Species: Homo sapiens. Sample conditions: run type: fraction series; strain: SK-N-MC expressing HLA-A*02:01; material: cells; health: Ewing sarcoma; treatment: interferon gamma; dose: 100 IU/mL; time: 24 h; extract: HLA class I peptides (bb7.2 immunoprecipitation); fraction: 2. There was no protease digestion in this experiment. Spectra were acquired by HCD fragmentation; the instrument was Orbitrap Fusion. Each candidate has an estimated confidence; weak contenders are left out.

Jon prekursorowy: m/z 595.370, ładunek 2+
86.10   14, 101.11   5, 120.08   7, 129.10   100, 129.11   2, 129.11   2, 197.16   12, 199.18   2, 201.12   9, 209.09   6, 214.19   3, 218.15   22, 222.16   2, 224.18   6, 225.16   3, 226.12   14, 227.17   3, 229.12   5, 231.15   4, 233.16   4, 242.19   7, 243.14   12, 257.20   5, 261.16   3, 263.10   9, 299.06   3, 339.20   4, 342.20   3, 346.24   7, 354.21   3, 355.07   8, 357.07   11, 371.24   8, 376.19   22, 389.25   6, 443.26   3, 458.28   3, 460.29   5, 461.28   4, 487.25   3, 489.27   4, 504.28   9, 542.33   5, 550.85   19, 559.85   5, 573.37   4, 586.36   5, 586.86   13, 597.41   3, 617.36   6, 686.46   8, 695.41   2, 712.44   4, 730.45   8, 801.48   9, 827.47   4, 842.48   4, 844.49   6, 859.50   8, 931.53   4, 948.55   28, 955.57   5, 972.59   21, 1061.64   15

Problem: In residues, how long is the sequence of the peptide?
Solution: Length: 10 residues.

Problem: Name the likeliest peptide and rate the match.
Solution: KLFDLLNKKA
Confidence in the match: 0.99

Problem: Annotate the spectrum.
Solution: {"218.15": "y2", "346.24": "y3", "460.29": "y4", "573.37": "y5", "686.46": "y6", "801.48": "y7", "948.55": "y8", "1061.64": "y9", "242.19": "b2", "389.25": "b3", "504.28": "b4", "617.36": "b5", "730.45": "b6", "844.49": "b7", "972.59": "b8", "550.85": "b9^2", "201.12": "y2-NH3", "443.26": "y4-NH3", "931.53": "y8-NH3", "224.18": "b2-H2O", "225.16": "b2-NH3", "371.24": "b3-H2O", "487.25": "b4-NH3", "712.44": "b6-H2O", "827.47": "b7-NH3", "955.57": "b8-NH3", "542.33": "b9-NH3^2", "101.11": "a1", "214.19": "a2", "586.36": "parent-H2O^2", "586.86": "parent-NH3^2", "199.18": "int. LL-CO", "227.17": "int. LL", "229.12": "int. DL", "233.16": "int. LF-CO", "243.14": "int. NK", "257.20": "int. KK", "261.16": "int. LF", "263.10": "int. FD", "342.20": "int. DLL", "376.19": "int. LFD", "489.27": "int. LFDL", "86.10": "L/I immonium", "120.08": "F immonium"}

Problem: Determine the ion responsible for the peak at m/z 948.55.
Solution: The m/z 948.55 peak is y8, meaning the last 8 residues (FDLLNKKA), charge 1+.

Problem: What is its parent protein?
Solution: Kinesin-like protein KIF2C (KIF2C, Q99661), residues 408 to 417.

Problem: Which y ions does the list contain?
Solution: y2, y3, y4, y5, y6, y7, y8 and y9.